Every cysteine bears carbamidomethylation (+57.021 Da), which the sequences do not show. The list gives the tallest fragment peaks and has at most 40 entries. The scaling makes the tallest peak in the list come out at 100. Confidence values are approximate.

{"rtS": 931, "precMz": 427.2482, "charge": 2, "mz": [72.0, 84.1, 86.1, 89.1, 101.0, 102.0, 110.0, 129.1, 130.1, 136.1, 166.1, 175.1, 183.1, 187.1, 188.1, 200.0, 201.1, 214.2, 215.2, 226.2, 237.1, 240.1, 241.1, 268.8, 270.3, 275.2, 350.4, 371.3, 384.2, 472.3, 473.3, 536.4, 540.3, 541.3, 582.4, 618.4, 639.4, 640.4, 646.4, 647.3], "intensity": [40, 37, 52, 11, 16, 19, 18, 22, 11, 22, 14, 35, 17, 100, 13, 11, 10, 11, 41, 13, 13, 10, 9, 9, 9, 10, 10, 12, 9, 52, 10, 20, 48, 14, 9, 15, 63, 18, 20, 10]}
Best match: TLVLHDR (likely, 80%); or another sequence or form (unlikely, 20%)
Observed mass: 852.482 Da
Fragment matches: imm V 72.0; imm L/I 86.1; imm H 110.0; y1 175.1; a2 187.1; b2 215.2; y4 540.3; y4 M+1 541.3; y5 639.4; y5 M+1 640.4

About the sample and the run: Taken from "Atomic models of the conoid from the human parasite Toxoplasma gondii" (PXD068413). Derived from Toxoplasma gondii. The digestion used trypsin. Spectrometer: Orbitrap Eclipse. Low-resolution MS/MS; allow 0.5 m/z on fragment masses.